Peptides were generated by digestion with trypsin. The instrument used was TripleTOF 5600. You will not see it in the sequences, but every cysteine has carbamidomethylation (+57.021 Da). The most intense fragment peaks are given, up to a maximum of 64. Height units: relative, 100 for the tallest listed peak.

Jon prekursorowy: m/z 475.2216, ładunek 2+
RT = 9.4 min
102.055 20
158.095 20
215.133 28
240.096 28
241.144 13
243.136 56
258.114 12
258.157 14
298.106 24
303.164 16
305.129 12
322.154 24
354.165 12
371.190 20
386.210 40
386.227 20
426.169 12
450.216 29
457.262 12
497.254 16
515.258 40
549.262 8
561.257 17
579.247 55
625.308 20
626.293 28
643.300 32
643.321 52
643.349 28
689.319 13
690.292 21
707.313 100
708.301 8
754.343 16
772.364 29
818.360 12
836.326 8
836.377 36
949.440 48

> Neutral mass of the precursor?
With 1.00728 as the proton mass, (m/z − 1.00728) × 2 = 948.429 Da.

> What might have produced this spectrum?
IEQEGAM(+15.99)R
Probability correct: 99%

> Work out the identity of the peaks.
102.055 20 immonium E
158.095 20 y1-NH3
215.133 28 n/a
240.096 28 n/a
241.144 13 n/a
243.136 56 b2
258.114 12 n/a
258.157 14 y2-CH4SO
298.106 24 n/a
303.164 16 n/a
305.129 12 y2-NH3
322.154 24 y2
354.165 12 y6^2
371.190 20 b3
386.210 40 n/a
386.227 20 n/a
426.169 12 n/a
450.216 29 y4
457.262 12 n/a
497.254 16 n/a
515.258 40 y5-CH4SO
549.262 8 n/a
561.257 17 n/a
579.247 55 y5
625.308 20 n/a
626.293 28 n/a
643.300 32 n/a
643.321 52 n/a
643.349 28 n/a
689.319 13 n/a
690.292 21 y6-NH3
707.313 100 y6
708.301 8 n/a
754.343 16 n/a
772.364 29 n/a
818.360 12 y7-H2O
836.326 8 n/a
836.377 36 n/a
949.440 48 precursor

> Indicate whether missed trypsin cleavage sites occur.
No missed cleavages.

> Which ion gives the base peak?
m/z 707.313, ion y6, the last 6 residues (QEGAMR), charge 1+.